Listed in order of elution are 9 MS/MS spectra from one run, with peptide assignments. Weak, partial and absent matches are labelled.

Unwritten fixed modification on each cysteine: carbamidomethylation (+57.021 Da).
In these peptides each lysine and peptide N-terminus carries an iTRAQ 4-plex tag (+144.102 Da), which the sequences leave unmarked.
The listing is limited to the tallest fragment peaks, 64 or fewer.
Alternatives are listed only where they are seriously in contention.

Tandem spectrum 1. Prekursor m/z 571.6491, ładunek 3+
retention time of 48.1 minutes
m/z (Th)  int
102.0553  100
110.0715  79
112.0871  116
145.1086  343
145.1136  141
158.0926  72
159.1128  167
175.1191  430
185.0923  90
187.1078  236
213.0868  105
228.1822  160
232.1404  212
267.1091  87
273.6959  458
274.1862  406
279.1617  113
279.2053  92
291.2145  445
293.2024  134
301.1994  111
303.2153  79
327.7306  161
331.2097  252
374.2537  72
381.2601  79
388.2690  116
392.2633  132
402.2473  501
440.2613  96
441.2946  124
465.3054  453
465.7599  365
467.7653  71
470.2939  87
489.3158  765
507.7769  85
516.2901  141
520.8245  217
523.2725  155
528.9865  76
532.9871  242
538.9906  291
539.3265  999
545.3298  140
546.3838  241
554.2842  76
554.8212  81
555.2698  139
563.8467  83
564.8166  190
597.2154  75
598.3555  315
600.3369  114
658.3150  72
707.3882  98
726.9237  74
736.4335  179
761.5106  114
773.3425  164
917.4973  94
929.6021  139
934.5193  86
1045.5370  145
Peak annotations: 291.2145 y1; 392.2633 y2; 489.3158 y3; 761.5106 y4; 381.2601 y4++; 929.6021 y6; 465.3054 y6++; 232.1404 b1; 331.2097 b2; 402.2473 b3; 274.1862 y1-NH3; 520.8245 y7-NH3++; 563.8467 y8-H3PO4++; 303.2153 a2; 374.2537 a3; 538.9906 parent-H3PO4+++; 441.2946 internal PAK; 145.1086 tag ion
Match: SVASS[+79.9663]QPAKPTK, probability 85% / SVAS[+79.9663]SQPAKPTK, probability 10%
Chemical formula: C63[13C]9H126N18[15N]3O24P
Monoisotopic mass: 1711.9235 Da
Precursor mass error: +1.1 ppm
Cleavages seen: 8 of 11
Precursor neutral mass: 1711.925 Da
Residues whose order the peaks leave open: S4-Q6, P7-A8

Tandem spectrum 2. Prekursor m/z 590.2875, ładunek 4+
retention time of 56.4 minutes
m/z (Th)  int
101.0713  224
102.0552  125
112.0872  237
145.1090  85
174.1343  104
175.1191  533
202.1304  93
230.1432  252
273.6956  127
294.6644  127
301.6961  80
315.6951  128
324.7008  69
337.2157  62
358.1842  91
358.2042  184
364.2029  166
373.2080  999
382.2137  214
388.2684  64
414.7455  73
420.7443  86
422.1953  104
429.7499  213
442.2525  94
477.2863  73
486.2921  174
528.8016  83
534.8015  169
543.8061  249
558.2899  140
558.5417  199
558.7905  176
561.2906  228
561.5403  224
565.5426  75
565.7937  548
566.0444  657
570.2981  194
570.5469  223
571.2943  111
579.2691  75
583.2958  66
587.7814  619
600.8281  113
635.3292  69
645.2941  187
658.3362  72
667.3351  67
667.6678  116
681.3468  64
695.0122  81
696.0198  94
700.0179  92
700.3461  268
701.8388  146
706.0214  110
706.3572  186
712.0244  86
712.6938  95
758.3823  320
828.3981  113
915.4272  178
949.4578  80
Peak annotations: 175.1191 y1; 230.1432 y3++; 294.6644 y4++; 587.7814 y9++; 645.2941 y10++; 701.8388 y11++; 758.3823 y12++; 202.1304 b1; 422.1953 b5++; 442.2525 y3-NH3; 571.2943 y4-NH3; 700.3461 y5-NH3; 828.3981 y6-NH3; 915.4272 y7-NH3; 579.2691 y9-NH3++; 358.1842 b3-H3PO4; 315.6951 b4-H3PO4++; 373.2080 b5-H3PO4++; 429.7499 b6-H3PO4++; 486.2921 b7-H3PO4++; 543.8061 b8-H3PO4++; 600.8281 b9-H3PO4++; 174.1343 a1; 565.7937 parent-H3PO4++++; 101.0713 imm. Q; 102.0552 imm. E; 112.0872 imm. R-NH3; 145.1090 tag ion; 566.0444 parent-H3PO4++++ 13C
Match: GS[+79.9663]SKDLLDNQSQEEQRR, probability 50% / GSS[+79.9663]KDLLDNQSQEEQRR, probability 50%
Precursor neutral mass: 2357.121 Da

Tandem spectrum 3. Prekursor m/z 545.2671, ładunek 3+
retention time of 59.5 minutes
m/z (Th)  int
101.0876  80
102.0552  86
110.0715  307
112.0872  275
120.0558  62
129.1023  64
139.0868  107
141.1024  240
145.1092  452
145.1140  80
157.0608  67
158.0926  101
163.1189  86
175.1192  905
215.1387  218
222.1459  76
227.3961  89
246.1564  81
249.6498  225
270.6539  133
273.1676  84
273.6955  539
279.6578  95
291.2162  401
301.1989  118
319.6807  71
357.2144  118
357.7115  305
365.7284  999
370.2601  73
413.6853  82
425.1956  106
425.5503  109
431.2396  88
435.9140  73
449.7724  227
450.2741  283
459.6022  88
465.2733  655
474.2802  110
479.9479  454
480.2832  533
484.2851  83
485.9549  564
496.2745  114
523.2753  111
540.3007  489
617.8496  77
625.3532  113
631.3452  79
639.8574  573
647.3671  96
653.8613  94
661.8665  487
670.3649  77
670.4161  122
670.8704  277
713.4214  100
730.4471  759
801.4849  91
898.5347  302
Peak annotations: 175.1192 y1; 730.4471 y4; 365.7284 y4++; 801.4849 y5; 898.5347 y6; 449.7724 y6++; 158.0926 y1-NH3; 713.4214 y4-NH3; 357.2144 y4-NH3++; 484.2851 y7-H3PO4++; 112.0872 imm. R-NH3; 145.1092 tag ion
Match: S[+79.9663]RTS[+79.9663]PAPWKR, probability 70% / SRT[+79.9663]S[+79.9663]PAPWKR, probability 15% / S[+79.9663]RT[+79.9663]SPAPWKR, probability 10%
Precursor neutral mass: 1632.779 Da

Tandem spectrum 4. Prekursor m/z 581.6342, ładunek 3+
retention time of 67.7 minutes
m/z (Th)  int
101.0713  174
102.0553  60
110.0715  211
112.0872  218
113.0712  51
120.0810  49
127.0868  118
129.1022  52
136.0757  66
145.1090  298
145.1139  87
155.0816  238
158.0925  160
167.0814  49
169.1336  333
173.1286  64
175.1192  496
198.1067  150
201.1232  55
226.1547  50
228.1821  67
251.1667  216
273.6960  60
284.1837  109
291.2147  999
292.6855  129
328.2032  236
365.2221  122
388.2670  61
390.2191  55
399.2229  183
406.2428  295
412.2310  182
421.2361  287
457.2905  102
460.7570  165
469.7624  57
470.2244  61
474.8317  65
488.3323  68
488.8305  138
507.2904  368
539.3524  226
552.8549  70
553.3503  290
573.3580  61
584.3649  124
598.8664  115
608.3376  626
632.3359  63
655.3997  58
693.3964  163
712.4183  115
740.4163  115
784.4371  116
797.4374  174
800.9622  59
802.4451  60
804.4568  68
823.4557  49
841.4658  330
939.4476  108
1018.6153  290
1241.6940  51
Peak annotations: 291.2147 y1; 406.2428 y2; 507.2904 y3; 608.3376 y4; 804.4568 y6; 939.4476 b7; 470.2244 b7++; 584.3649 b4-H3PO4; 292.6855 b4-H3PO4++; 655.3997 b5-H3PO4; 328.2032 b5-H3PO4++; 784.4371 b6-H3PO4; 841.4658 b7-H3PO4; 421.2361 b7-H3PO4++; 469.7624 b8-H3PO4++; 399.2229 internal PVTT; 102.0553 imm. E; 112.0872 imm. R-NH3; 145.1090 tag ion
Match: RLTS[+79.9663]AEGPVTTDK, probability 80% / RLT[+79.9663]SAEGPVTTDK, probability 15%
Precursor neutral mass: 1741.881 Da

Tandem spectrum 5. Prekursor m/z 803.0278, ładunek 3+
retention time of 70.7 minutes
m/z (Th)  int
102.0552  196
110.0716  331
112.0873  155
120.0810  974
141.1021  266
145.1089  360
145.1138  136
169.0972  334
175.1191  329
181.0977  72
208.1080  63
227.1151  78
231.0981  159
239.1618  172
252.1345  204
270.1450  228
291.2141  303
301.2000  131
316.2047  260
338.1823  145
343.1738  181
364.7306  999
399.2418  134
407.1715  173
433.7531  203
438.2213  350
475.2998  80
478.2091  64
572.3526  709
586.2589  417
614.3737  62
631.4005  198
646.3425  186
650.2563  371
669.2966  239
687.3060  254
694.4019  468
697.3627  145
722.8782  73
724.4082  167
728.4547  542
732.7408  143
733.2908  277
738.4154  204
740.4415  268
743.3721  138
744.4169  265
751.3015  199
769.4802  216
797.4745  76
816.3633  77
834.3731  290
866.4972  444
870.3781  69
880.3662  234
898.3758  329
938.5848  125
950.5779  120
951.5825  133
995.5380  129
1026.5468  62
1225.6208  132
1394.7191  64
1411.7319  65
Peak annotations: 175.1191 y1; 631.4005 y4; 316.2047 y4++; 728.4547 y5; 364.7306 y5++; 407.1715 b2; 478.2091 b3; 650.2563 b5; 751.3015 b6; 898.3758 b7; 614.3737 y4-NH3; 797.4745 y6-H3PO4; 399.2418 y6-H3PO4++; 1411.7319 y12-H3PO4; 343.1738 b2-CH4SO; 586.2589 b5-CH4SO; 687.3060 b6-CH4SO; 733.2908 b6-H2O; 834.3731 b7-CH4SO; 880.3662 b7-H2O; 870.3781 a7; 252.1345 internal PAT-H2O; 270.1450 internal PAT; 102.0552 imm. E; 112.0873 imm. R-NH3; 120.0810 imm. F; 145.1089 tag ion
Match: M[+15.9949]DAGDTFPATEESS[+79.9663]PPKSR, probability 98%
Chemical formula: C92[13C]6H156N25[15N]2O39PS
Monoisotopic mass: 2406.0654 Da
Precursor mass error: -1.6 ppm
Cleavages seen: 8 of 18
Precursor neutral mass: 2406.062 Da
Residues whose order the peaks leave open: M1-D2, G4-D5, P8-S14, P16-S18

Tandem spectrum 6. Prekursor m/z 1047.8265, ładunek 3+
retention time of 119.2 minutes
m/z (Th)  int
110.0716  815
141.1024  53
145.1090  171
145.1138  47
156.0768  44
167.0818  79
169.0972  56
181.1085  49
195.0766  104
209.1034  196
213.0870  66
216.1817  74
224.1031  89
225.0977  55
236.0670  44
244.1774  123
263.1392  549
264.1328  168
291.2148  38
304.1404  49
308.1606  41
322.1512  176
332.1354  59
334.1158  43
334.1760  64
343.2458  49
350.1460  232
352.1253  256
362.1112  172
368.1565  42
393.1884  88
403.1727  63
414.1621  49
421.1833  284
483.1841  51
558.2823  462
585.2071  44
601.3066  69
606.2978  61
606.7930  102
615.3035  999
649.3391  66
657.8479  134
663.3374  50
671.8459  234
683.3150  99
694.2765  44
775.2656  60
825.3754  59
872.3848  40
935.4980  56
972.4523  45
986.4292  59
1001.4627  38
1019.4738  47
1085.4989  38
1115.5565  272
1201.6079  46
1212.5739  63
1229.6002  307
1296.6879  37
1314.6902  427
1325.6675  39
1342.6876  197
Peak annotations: 263.1392 y2; 334.1760 y3; 683.3150 y6; 244.1774 b1; 343.2458 b2; 1115.5565 b10; 558.2823 b10++; 1229.6002 b11; 615.3035 b11++; 1342.6876 b12; 671.8459 b12++; 1001.4627 b19++; 1212.5739 b11-NH3; 606.2978 b11-H2O++; 606.7930 b11-NH3++; 1325.6675 b12-NH3; 663.3374 b12-NH3++; 216.1817 a1; 1201.6079 a11; 1314.6902 a12; 141.1024 internal AP-CO; 169.0972 internal AP; 181.1085 internal HA-CO; 209.1034 internal HA; 213.0870 internal PD; 350.1460 internal PDH; 362.1112 internal PPS[+79.9663]; 414.1621 internal PGSGD; 421.1833 internal PDHA; 110.0716 imm. H; 145.1090 tag ion
Match: VVGGRENGSDNLPPS[+79.9663]PGSGDQTLPDHAPF, probability 60% / VVGGRENGSDNLPPSPGS[+79.9663]GDQTLPDHAPF, probability 20% / VVGGRENGSDNLPPSPGSGDQT[+79.9663]LPDHAPF, probability 10%
Precursor neutral mass: 3140.458 Da

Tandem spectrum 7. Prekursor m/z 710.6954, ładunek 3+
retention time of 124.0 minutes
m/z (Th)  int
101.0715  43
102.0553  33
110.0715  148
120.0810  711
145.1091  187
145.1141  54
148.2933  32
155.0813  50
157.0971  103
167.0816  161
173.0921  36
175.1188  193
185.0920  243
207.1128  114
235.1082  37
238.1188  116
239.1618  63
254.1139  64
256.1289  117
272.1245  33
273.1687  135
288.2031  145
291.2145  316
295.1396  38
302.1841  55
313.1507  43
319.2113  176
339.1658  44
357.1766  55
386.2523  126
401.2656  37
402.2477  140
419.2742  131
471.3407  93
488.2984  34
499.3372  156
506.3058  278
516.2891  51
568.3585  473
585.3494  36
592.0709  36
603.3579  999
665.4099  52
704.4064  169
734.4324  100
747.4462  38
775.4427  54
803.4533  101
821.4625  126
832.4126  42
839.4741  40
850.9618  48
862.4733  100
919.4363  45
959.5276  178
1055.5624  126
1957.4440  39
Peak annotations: 291.2145 y1; 419.2742 y2; 506.3058 y3; 603.3579 y4; 302.1841 y4++; 704.4064 y5; 775.4427 y6; 862.4733 y7; 959.5276 y8; 273.1687 b1; 386.2523 b2; 499.3372 b3; 401.2656 y2-H2O; 402.2477 y2-NH3; 488.2984 y3-H2O; 585.3494 y4-H2O; 568.3585 b4-H3PO4; 665.4099 b5-H3PO4; 832.4126 b6-H2O; 839.4741 b7-H3PO4; 919.4363 b7-H2O; 471.3407 a3; 155.0813 internal AT-H2O; 157.0971 internal PS-CO; 167.0816 internal PS-H2O; 173.0921 internal AT; 185.0920 internal PS; 207.1128 internal SF-CO; 235.1082 internal SF; 238.1188 internal PSA-H2O; 254.1139 internal PSS-H2O; 256.1289 internal PSA; 272.1245 internal PSS; 295.1396 internal PSQ-H2O; 313.1507 internal PSQ; 357.1766 internal PSAT; 101.0715 imm. Q; 120.0810 imm. F; 145.1091 tag ion
Match: QLLS[+79.9663]PSSFSPSATPSQK, probability 99%
Chemical formula: C85[13C]6H149N22[15N]2O32P
Monoisotopic mass: 2129.0649 Da
Precursor mass error: -0.3 ppm
Cleavages seen: 11 of 16
Precursor neutral mass: 2129.064 Da
Residues whose order the peaks leave open: S4-S9

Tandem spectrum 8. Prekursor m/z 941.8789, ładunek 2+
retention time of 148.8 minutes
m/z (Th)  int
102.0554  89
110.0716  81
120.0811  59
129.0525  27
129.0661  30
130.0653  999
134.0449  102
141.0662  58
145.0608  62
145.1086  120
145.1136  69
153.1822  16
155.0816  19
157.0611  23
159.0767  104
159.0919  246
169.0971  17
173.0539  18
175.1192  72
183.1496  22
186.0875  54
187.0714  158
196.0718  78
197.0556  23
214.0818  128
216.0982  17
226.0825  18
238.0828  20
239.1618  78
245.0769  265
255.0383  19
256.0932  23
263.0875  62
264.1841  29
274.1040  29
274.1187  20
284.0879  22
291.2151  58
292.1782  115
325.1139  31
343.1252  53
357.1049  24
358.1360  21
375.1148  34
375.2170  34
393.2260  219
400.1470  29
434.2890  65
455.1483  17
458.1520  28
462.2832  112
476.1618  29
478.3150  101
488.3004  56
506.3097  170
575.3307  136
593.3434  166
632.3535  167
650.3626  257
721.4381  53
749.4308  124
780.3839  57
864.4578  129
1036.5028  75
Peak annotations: 134.0449 y1; 263.0875 y2; 292.1782 b1; 393.2260 b2; 506.3097 b3; 593.3434 b4; 650.3626 b5; 749.4308 b6; 864.4578 b7; 1036.5028 b9; 245.0769 y2-H2O; 476.1618 y5-H3PO4; 375.2170 b2-H2O; 488.3004 b3-H2O; 575.3307 b4-H2O; 632.3535 b5-H2O; 264.1841 a1; 478.3150 a3; 721.4381 a6; 145.0608 internal SG; 159.0767 internal GE-CO; 173.0539 internal DG; 187.0714 internal GE; 255.0383 internal S[+79.9663]S; 256.0932 internal SGE-H2O; 274.1040 internal SGE; 274.1187 internal SW; 375.1148 internal DGDS; 102.0554 imm. E; 120.0811 imm. F; 159.0919 imm. W; 145.1086 tag ion
Match: FTLSGVDGDSWS[+79.9663]SGED, probability 45% / FTLSGVDGDS[+79.9663]WSSGED, probability 35% / FTLSGVDGDSWSS[+79.9663]GED, probability 20%
Precursor neutral mass: 1881.743 Da

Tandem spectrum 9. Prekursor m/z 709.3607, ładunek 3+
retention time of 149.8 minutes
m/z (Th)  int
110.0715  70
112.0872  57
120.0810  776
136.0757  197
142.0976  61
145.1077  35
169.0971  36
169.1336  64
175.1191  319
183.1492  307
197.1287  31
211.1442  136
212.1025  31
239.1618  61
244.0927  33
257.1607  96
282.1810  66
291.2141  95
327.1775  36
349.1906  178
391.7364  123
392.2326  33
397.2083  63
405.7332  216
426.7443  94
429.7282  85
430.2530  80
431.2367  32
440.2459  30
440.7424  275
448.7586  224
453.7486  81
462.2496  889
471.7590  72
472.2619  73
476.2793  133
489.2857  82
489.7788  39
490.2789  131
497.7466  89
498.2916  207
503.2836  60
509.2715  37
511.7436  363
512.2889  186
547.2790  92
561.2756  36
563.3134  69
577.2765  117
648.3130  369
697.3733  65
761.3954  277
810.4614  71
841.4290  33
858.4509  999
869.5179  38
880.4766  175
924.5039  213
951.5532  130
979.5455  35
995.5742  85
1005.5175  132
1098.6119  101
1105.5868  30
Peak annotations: 175.1191 y1; 462.2496 y4; 577.2765 y5; 648.3130 y6; 761.3954 y7; 858.4509 y8; 429.7282 y8++; 1005.5175 y9; 430.2530 b2; 511.7436 b7++; 561.2756 b8++; 257.1607 y2-NH3; 841.4290 y8-NH3; 697.3733 b5-H3PO4; 349.1906 b5-H3PO4++; 810.4614 b6-H3PO4; 405.7332 b6-H3PO4++; 924.5039 b7-H3PO4; 512.2889 b8-H3PO4++; 183.1492 internal PL-CO; 211.1442 internal PL; 244.0927 internal ADG; 282.1810 internal PLA; 397.2083 internal PLAD; 112.0872 imm. R-NH3; 120.0810 imm. F; 145.1077 tag ion
Match: ERPTS[+79.9663]LNVFPLADGMVR, probability 80% / ERPT[+79.9663]SLNVFPLADGMVR, probability 20%
Precursor neutral mass: 2125.060 Da

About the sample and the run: The sample comes from Mus musculus. The study asks how type I interferon (IFN-α) changes protein phosphorylation in the brain. Primary mouse microglia and astrocytes were treated with IFN-α for 0, 5, 15 and 30 min, and cerebella of transgenic GIFN39 mice with brain-targeted IFN-α production were compared with wild-type mice. Conditions were multiplexed with isobaric labels, and peptides were split into phospho-enriched and non-phosphorylated populations with HILIC fractionation. Sample details: material: primary astrocytes; extract: singly phosphorylated peptides; fraction: 2. Digestion protease: trypsin. Recorded on Q Exactive.